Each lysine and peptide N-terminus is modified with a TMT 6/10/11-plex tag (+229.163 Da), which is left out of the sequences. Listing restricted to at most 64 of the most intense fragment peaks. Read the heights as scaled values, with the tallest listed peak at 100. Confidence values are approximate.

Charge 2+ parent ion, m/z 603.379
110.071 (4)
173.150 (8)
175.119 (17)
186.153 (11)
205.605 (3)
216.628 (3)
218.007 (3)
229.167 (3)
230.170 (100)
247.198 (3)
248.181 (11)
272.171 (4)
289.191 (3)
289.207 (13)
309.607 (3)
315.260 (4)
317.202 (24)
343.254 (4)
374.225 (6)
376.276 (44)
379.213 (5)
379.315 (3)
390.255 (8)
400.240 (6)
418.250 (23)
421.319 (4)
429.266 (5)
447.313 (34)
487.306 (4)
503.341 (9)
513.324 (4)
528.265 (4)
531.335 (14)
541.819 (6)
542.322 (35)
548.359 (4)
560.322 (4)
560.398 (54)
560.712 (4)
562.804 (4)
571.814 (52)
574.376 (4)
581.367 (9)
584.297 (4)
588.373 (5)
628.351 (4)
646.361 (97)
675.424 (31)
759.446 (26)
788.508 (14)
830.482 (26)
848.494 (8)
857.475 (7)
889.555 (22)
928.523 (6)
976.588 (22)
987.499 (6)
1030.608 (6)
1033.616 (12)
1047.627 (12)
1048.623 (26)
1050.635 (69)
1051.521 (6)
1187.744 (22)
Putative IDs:
#1 STIDLAK [50%]
#2 STLDLAK [50%]
I/L variants: identical fragment masses.
Measured neutral mass: 1204.743 Da
Ions assigned, assuming the first:
mz,ion
230.170,tag ion
289.207,a1
317.202,b1
376.276,y1
390.255,a2
400.240,b2-H2O
418.250,b2
447.313,y2
503.341,a3
513.324,b3-H2O
531.335,b3
560.398,y3
628.351,b4-H2O
646.361,b4
675.424,y4
759.446,b5
788.508,y5
830.482,b6
889.555,y6

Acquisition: The sample is from Canis lupus familiaris. The protease here was trypsin. The instrument was Orbitrap Fusion Lumos.